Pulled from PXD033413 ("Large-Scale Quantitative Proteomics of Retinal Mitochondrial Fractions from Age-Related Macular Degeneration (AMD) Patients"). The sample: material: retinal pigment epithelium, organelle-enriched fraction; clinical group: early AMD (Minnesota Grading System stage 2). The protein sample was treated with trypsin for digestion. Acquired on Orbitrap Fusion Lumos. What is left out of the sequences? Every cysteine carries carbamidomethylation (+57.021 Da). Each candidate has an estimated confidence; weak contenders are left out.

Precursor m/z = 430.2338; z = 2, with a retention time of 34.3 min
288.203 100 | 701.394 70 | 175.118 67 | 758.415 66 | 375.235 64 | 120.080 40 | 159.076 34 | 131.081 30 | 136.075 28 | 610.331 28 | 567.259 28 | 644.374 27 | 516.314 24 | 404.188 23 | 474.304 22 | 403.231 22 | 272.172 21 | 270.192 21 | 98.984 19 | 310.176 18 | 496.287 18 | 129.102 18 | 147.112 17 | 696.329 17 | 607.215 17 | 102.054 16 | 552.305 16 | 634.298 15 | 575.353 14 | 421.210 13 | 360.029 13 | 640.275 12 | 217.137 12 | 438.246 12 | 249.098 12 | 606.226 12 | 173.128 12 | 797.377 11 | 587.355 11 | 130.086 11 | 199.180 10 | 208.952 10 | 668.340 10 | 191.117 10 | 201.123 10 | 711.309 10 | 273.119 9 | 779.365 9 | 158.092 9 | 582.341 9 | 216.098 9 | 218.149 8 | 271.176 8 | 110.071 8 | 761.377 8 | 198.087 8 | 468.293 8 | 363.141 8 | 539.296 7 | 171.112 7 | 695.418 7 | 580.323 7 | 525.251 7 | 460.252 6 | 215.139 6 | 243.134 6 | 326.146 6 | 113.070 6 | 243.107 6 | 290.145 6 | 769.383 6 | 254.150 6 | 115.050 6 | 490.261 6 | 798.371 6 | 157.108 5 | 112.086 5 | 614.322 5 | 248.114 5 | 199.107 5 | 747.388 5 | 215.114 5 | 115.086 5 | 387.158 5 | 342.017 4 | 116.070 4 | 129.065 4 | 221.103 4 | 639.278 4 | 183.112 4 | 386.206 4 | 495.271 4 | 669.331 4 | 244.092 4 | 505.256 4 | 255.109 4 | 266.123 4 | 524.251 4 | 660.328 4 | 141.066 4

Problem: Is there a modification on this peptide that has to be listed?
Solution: None.

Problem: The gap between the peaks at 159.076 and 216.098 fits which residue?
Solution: The difference is 57.022, which corresponds to glycine (G), residue mass 57.021.

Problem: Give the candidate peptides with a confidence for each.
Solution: TGGGALDLR
Assignment confidence: near certain, 99%

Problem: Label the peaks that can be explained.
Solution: imm R-NH3 = 112.086, a2 = 131.081, b2-H2O = 141.066, y1-H2O = 157.108, y1-NH3 = 158.092, b2 = 159.076, y1 = 175.118, b3-H2O = 198.087, b3 = 216.098, int. GGGA = 243.107, b4-H2O = 255.109, y2-H2O = 270.192, y2-NH3 = 271.176, b4 = 273.119, y2 = 288.203, b5-H2O = 326.146, y3-NH3 = 386.206, y3 = 403.231, y4 = 516.314, y5 = 587.355, y6 = 644.374, y7 = 701.394, y8 = 758.415

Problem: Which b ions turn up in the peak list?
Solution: b2, b3 and b4.

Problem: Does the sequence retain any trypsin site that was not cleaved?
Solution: No, none.